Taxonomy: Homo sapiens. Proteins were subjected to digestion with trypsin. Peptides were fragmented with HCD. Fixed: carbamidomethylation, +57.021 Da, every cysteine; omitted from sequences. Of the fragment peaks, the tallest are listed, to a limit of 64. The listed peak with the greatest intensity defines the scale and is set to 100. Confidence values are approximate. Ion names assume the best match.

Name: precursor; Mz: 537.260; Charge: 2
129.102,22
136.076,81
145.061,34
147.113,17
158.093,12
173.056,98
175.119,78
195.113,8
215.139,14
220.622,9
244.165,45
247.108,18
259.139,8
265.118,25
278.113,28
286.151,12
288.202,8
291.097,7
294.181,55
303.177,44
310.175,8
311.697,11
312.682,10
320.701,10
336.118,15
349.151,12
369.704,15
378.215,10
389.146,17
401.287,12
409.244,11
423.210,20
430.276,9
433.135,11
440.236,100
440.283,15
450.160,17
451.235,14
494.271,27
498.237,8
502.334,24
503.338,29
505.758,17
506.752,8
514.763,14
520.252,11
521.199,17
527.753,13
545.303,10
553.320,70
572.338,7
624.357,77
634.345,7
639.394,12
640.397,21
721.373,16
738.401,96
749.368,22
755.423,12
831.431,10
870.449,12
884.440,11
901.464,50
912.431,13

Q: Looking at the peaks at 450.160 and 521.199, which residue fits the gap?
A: The step is 71.039; alanine (A) has residue mass 71.037 and matches it.

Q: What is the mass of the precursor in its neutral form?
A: That works out to 1072.505 Da: (m/z − 1.00728) × 2.

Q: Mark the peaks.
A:
* 136.076 = immonium Y
* 145.061 = a1
* 158.093 = y1-NH3
* 173.056 = b1
* 175.119 = y1
* 278.113 = internal-YN
* 286.151 = y2-NH3
* 303.177 = y2
* 312.682 = y5(2+)
* 336.118 = b2
* 349.151 = internal-YNA
* 369.704 = y6(2+)
* 423.210 = y3-NH3
* 433.135 = b3-NH3
* 440.236 = y3
* 450.160 = b3
* 451.235 = y7(2+)
* 521.199 = b4
* 553.320 = y4
* 624.357 = y5
* 721.373 = y6-NH3
* 738.401 = y6
* 884.440 = y7-NH3
* 901.464 = y7

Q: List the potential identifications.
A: [+43.0058]-EYNALHQR
Confidence in the match: 0.99

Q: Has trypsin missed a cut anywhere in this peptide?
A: The peptide contains none.

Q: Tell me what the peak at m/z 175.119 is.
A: Ion y1 is the peak at m/z 175.119: the last residue (R), charge 1+.

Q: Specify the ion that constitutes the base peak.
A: m/z 440.236: y3, the last 3 residues (HQR), charge 1+.

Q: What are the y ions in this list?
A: y1, y2, y3, y4, y5, y6 and y7.